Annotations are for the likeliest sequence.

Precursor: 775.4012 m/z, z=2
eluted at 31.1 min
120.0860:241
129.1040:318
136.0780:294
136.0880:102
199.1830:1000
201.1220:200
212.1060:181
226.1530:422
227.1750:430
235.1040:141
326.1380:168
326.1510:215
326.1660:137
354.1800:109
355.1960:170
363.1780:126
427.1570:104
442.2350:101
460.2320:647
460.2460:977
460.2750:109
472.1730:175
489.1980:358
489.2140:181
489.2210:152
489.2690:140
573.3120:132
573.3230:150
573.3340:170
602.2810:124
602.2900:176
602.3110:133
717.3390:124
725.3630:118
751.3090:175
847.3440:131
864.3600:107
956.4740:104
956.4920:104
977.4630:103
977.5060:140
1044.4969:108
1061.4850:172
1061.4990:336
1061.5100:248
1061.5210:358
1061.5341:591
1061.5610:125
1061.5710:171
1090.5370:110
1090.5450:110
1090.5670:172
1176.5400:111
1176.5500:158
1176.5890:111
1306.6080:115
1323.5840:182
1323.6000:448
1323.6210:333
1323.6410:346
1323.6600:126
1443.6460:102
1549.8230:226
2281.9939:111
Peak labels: y4 460.2460; y5 573.3230; y9 1061.5210; y10 1176.5500; y11 1323.6210; b2 227.1750; b4 489.2690; b8 977.4630; b9 1090.5670; y4-H2O 442.2350; y9-NH3 1044.4969; y11-NH3 1306.6080; a2 199.1830; internal PNN 326.1510; internal PKE 355.1960; internal PNNY 489.2140; internal PNNYL 602.2900; immonium Y 136.0780
Top candidate: LIFDPNNYLPKES, 99%
Mods: none | Formula: C72H108N16O22 | Matched intensity: 37% | From protein: Apolipoprotein B-100 (APOB, P04114) | Species: Homo sapiens | Precursor neutral mass: 1548.788 Da | Residues whose order the peaks leave open: P5-Y8, P10-S13

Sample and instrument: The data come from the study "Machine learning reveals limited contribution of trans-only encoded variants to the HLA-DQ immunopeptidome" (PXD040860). This one is from Homo sapiens. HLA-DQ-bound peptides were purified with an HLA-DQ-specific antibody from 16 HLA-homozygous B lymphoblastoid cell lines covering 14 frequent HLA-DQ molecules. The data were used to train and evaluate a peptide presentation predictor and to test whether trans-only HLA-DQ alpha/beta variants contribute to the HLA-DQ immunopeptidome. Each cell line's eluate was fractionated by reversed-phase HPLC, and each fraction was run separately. Sample conditions: run type: fraction series; strain: IHW09072; material: HLA-homozygous B lymphoblastoid cells; medium: RPMI with 15% fetal bovine serum and sodium pyruvate; extract: HLA-DQ-bound peptides (SPVL3 antibody affinity eluate); fraction: RP-HPLC fraction 24. The peptides were measured without protease digestion. Data were collected on TripleTOF 5600.